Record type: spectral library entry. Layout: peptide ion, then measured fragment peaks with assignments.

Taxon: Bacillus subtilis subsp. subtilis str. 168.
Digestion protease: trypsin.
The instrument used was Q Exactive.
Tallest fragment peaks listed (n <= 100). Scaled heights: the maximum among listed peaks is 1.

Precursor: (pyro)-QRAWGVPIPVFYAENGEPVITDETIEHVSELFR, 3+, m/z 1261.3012
• (102.055,0.015) "imm(E)"
• (110.072,0.037) "imm(H)"
• (120.081,0.103) "imm(F)"
• (136.076,0.111) "imm(Y)"
• (169.134,0.215) "int(VP-CO)"
• (172.072,0.022) "int(NG)"
• (175.120,0.090) "y1"
• (187.144,0.019) "int(IT-CO)"
• (197.129,0.275) "int(VP)"
• (201.088,0.023) "int(AE)"
• (215.140,0.044) "int(IT)"
• (227.103,0.017) "int(EP)"
• (283.107,0.016) "int(ENG-H2O)"
• (301.116,0.046) "int(ENG)"
• (310.213,0.075) "int(VPI)"
• (311.141,0.016) "int(FY)"
• (311.180,0.016) "a3"
• (322.188,0.036) "y2"
• (344.199,0.061) "int(PVF)"
• (356.146,0.020)
• (411.262,0.023) "int(PVIT)"
• (435.274,0.091) "y3"
• (446.245,0.017) "b8 2+"
• (447.173,0.015) "int(TDET)"
• (448.176,0.016)
• (484.168,0.016)
• (507.266,0.030)
• (508.765,0.019) "y8 2+"
• (525.259,0.036) "b4"
• (526.282,0.032)
• (544.311,0.020) "b10 2+"
• (564.314,0.049) "y4"
• (578.297,0.034) "int(PVFYA)"
• (582.277,0.032) "b5"
• (651.349,0.257) "y5"
• (653.353,0.131) "a6"
• (655.331,0.021) "int(PVITDE)"
• (664.262,0.023)
• (681.349,0.584) "b6"
• (707.343,0.049) "int(PVFYAE)"
• (738.366,0.037)
• (750.415,0.159) "y6"
• (821.384,0.025)
• (863.488,0.251) "a8"
• (878.414,0.020)
• (887.476,0.370) "y7"
• (891.486,1.000) "b8"
• (894.468,0.019) "y15 2+"
• (933.985,0.021) "y16-H2O 2+"
• (934.474,0.035) "y16-NH3 2+"
• (941.446,0.021)
• (942.993,0.258) "y16 2+"
• (979.452,0.024)
• (988.540,0.051) "b9"
• (990.427,0.034)
• (998.500,0.031)
• (998.509,0.018) "y8-H2O"
• (1007.450,0.099)
• (1016.522,0.257) "y8"
• (1059.608,0.056) "a10"
• (1087.608,0.306) "b10"
• (1089.599,0.038)
• (1129.604,0.119) "y9"
• (1180.887,0.022)
• (1193.584,0.017)
• (1206.675,0.036) "a11"
• (1217.577,0.020)
• (1230.648,0.156) "y10"
• (1234.676,0.274) "b11"
• (1236.659,0.035)
• (1359.694,0.239) "y11"
• (1397.740,0.122) "b12"
• (1437.697,0.019) "y25-NH3 2+"
• (1438.175,0.053)
• (1441.743,0.017)
• (1446.201,0.099) "y25 2+"
• (1446.669,0.051)
• (1468.783,0.100) "b13"
• (1470.750,0.024)
• (1474.723,0.090) "y12"
• (1505.732,0.034)
• (1551.768,0.034)
• (1575.773,0.358) "y13"
• (1597.837,0.044) "b14"
• (1598.800,0.066)
• (1688.851,0.412) "y14"
• (1711.839,0.049)
• (1768.849,0.019)
• (1768.874,0.094) "b16"
• (1787.910,0.040) "y15"
• (1869.931,0.024) "a17"
• (1870.915,0.041)
• (1884.979,0.288) "y16"
• (1885.973,0.459) "y16 iso1"
• (1886.953,0.064)
• (1897.932,0.133) "b17"
• (1899.899,0.116)
• (2695.274,0.055) "y23"
• (3763.838,0.224)
• (3781.868,0.844)
Confidence: 99%